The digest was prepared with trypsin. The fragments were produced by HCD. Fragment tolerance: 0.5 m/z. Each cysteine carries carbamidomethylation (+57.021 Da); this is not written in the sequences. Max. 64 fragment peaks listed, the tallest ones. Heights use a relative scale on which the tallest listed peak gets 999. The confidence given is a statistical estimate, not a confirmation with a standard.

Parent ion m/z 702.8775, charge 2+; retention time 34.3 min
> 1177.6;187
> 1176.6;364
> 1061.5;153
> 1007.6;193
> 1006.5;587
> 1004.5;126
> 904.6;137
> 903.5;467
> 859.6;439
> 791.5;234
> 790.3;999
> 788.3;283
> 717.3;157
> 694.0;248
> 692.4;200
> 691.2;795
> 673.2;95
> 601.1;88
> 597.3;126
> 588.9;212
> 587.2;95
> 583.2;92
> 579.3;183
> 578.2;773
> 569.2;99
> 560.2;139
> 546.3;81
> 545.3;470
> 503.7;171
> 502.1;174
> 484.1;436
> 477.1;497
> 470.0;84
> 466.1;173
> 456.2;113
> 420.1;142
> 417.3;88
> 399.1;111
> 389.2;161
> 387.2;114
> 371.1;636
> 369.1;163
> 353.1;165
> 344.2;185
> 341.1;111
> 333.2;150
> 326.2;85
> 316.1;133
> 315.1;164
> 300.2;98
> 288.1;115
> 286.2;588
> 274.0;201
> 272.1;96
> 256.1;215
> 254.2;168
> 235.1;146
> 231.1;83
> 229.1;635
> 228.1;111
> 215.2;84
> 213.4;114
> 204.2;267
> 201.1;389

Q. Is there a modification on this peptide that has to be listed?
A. No modification to report.

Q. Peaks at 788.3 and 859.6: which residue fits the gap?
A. A gap of 71.3 fits alanine (A), residue mass 71.0.

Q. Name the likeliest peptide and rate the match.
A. VEGIFAAGDIREK (confidence 0.99)

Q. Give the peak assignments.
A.
a2	201.1
b2	229.1
b3	286.2
b4	399.1
y9++	503.7
y4	545.3
b5	546.3
y10++	560.2
y11++	588.9
precursor-H2O++	694.0
y6	717.3
y7	788.3
y8	859.6
y9	1006.5
y9 iso1	1007.6
y11	1176.6
y11 iso1	1177.6

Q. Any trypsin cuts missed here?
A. 1, namely after R11.

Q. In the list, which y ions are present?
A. y4, y6, y7, y8, y9, y10 and y11.

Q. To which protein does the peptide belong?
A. Thioredoxin reductase (trxB, P80880), residues 270 to 282.